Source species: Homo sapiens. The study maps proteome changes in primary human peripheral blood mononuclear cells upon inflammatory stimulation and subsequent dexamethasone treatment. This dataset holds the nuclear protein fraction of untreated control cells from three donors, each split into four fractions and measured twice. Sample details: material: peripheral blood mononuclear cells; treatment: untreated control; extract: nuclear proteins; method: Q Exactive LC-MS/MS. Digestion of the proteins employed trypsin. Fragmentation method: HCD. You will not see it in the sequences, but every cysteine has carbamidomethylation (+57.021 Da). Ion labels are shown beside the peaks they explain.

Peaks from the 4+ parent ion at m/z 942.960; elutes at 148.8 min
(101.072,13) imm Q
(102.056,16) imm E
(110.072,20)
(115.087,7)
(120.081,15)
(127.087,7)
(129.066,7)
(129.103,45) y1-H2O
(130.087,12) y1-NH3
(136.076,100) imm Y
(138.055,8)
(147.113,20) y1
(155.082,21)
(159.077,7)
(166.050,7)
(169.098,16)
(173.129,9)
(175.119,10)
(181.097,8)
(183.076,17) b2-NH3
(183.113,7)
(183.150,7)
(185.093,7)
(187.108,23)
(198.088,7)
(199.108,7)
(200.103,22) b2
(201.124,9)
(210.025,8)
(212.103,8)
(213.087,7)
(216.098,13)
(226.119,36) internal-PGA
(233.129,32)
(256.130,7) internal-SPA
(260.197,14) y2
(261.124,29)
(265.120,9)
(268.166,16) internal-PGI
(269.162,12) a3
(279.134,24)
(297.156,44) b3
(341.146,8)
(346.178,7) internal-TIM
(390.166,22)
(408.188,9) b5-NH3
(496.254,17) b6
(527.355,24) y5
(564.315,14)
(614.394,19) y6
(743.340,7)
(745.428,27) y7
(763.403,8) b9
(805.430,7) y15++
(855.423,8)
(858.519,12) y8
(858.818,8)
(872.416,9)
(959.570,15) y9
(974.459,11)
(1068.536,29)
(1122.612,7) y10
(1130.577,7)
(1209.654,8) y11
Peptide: AQPGAAPGIYQQSAEASSSQGTAANSQSYTIMSPAVLK picked at isotope +1 80%
Precursor neutral mass: 3767.811 Da (M+1 peak)